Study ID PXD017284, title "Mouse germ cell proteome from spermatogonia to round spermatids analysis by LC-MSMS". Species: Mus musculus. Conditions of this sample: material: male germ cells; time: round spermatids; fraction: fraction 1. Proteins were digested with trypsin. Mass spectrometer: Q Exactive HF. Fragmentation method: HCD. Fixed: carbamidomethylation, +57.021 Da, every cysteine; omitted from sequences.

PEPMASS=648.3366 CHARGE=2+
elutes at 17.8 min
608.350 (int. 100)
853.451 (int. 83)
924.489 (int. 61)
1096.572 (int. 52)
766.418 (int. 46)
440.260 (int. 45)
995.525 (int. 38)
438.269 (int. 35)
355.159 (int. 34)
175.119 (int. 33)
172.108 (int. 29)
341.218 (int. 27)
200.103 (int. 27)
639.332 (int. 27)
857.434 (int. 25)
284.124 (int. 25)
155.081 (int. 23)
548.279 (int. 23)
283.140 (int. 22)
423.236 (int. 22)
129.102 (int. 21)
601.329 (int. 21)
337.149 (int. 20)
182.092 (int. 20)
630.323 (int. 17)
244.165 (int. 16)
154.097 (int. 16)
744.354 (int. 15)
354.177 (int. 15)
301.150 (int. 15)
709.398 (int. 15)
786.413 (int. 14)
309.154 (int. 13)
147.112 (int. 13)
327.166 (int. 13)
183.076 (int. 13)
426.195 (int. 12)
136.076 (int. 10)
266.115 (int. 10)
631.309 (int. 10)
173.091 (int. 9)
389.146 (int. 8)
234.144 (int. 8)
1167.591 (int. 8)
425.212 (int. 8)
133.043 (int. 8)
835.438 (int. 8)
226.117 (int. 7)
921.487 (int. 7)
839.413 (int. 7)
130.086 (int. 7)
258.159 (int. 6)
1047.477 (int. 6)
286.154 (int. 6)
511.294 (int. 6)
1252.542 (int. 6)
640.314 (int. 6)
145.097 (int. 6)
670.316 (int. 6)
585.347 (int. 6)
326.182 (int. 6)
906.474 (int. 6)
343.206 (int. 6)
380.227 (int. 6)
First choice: QATAASGTPAPPAR, 99%
Modifications: none
Formula: C54H90N18O19
Intensity explained: 67%
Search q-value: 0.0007
Source protein: Y-box-binding protein 2 (Ybx2, Q9Z2C8)
Position in protein: 71-84
Species: Mus musculus
Observed mass: 1294.659 Da
Peptide ends: one end was not made by the enzyme
Order not fixed by the main ion series: Q1-A2, P12-A13
Peak labels: {"175.119": "y1+", "343.206": "y3+", "440.260": "y4+", "511.294": "y5+", "608.350": "y6+", "709.398": "y7+", "766.418": "y8+", "853.451": "y9+", "924.489": "y10+", "995.525": "y11+", "1096.572": "y12+", "200.103": "b2+", "301.150": "b3+", "326.182": "y3-NH3+", "423.236": "y4-NH3+", "835.438": "y9-H2O+", "906.474": "y10-H2O+", "182.092": "b2-H2O+", "183.076": "b2-NH3+", "283.140": "b3-H2O+", "284.124": "b3-NH3+", "354.177": "b4-H2O+", "355.159": "b4-NH3+", "425.212": "b5-H2O+", "426.195": "b5-NH3+", "670.316": "b8-H2O+", "172.108": "a2+", "639.332": "p-H2O++", "145.097": "int. AT-CO", "155.081": "int. AT-H2O", "173.091": "int. AT", "327.166": "int. GTPA"}